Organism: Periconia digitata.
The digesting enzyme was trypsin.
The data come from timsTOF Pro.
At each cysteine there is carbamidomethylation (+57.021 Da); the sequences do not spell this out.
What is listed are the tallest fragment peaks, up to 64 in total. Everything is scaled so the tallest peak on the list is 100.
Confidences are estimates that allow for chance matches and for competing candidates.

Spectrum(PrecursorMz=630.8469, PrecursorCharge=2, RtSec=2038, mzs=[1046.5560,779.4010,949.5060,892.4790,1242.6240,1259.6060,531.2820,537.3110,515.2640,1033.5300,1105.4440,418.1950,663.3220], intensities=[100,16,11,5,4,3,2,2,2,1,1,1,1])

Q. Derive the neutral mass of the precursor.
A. Taking the proton mass 1.00728 off the m/z and then multiplying by 2 gives 1259.679 Da.

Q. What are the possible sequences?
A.
* TLPGLFTLNER, secure

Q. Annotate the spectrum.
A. 418.1950 (y3+ +NER), 531.2820 (y4+ +L), 779.4010 (y6+ +FT), 892.4790 (y7+ +L), 949.5060 (y8+ +G), 1046.5560 (y9+ +P), 515.2640 (y9-NH3++)

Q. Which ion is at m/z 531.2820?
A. What appears at m/z 531.2820 is y4+, namely the last 4 residues (LNER), charge 1+.

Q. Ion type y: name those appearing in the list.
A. y3, y4, y6, y7, y8 and y9.

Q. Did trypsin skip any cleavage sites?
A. Count: 0.